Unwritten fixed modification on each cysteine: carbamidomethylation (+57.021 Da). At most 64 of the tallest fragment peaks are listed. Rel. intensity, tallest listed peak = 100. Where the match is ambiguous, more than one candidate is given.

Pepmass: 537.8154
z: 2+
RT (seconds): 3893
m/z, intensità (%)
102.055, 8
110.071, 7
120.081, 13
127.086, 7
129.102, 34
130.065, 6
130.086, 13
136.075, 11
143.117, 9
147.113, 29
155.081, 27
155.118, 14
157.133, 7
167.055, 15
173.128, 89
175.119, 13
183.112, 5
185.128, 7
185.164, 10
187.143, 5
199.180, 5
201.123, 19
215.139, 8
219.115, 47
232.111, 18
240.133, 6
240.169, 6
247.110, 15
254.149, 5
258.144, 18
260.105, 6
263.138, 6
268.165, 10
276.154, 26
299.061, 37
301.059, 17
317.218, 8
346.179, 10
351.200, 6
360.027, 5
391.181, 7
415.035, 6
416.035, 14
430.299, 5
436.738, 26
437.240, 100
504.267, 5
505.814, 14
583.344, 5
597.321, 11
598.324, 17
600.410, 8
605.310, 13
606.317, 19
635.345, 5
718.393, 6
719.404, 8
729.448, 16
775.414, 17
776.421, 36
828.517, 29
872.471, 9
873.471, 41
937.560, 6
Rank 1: M[+15.9949]VVEAVLAVK
Chance of being right: 99%
Theoretical neutral mass: 1073.6155 Da
Mass error: +0.7 ppm
Explained intensity: 23%
Precursor neutral mass: 1073.616 Da
Order taken from the database: M1-V2, A5-V6, A8-V9
Peak annotations: 147.113 is y1; 317.218 is y3; 430.299 is y4; 600.410 is y6; 729.448 is y7; 828.517 is y8; 247.110 is b2; 346.179 is b3; 129.102 is y1-H2O; 130.086 is y1-NH3; 183.112 is b2-CH4SO; 219.115 is a2; 505.814 is precursor-CH4SO^2; 102.055 is immonium E
Probably co-isolated: SLPGITIDEK/2 at m/z 536.80, with 201.123 is b2; 276.154 is y2; 391.181 is y3; 504.267 is y4; 605.310 is y5; 718.393 is y6; 775.414 is y7; 872.471 is y8

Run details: The origin of the sample is Marchantia polymorpha. Conditions of this sample: run type: fraction series; material: thallus with rhizoids; pooled conditions: Tak-1, Tak-2, Mpfer-1, Mpmri-1; extract: strong cation exchange fractionation; fraction: SCX fraction 7. The peptides come from proteins digested with trypsin. Mass spectrometer Q Exactive Plus, fragmentation HCD.